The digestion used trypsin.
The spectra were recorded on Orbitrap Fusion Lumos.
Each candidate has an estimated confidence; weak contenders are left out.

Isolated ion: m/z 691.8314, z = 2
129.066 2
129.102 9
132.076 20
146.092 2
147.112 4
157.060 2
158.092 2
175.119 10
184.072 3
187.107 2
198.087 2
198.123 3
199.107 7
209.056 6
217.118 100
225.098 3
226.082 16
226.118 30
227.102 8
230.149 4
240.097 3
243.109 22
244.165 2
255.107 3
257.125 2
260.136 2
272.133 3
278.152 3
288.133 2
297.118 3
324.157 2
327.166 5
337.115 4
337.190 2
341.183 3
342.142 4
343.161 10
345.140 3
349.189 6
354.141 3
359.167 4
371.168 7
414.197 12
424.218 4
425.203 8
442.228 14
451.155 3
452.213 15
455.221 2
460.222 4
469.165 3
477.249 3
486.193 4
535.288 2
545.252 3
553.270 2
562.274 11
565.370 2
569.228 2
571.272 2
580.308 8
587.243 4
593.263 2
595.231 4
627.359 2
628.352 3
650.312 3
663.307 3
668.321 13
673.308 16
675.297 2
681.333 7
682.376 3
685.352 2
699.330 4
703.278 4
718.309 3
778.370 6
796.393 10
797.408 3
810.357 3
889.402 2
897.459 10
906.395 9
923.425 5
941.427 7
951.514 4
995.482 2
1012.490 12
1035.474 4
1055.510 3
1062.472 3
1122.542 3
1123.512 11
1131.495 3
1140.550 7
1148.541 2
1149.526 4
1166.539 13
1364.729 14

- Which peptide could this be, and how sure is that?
  NQQDTKPEPQPT - near certain

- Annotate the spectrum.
  217.118 → y2
226.118 → int PQ
243.109 → b2
226.082 → b2-NH3
452.213 → int PEPQ
442.228 → y4
1166.539 → b10
668.321 → y6
1012.490 → y9
1123.512 → y10-NH3
897.459 → y8
425.203 → y4-NH3
227.102 → int PE
1140.550 → y10
941.427 → b8
371.168 → b3
199.107 → y2-H2O
327.166 → y3-H2O
923.425 → b8-H2O
587.243 → b5
1149.526 → b10-NH3
486.193 → b4
424.218 → y4-H2O
230.149 → int TK
650.312 → y6-H2O
354.141 → b3-NH3
469.165 → b4-NH3
1122.542 → y10-H2O
198.123 → int PQ-CO
345.140 → int QDT
225.098 → b2-H2O
571.272 → y5
569.228 → b5-H2O
257.125 → int QQ
1148.541 → b10-H2O

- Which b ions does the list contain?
  b2, b3, b4, b5, b8 and b10.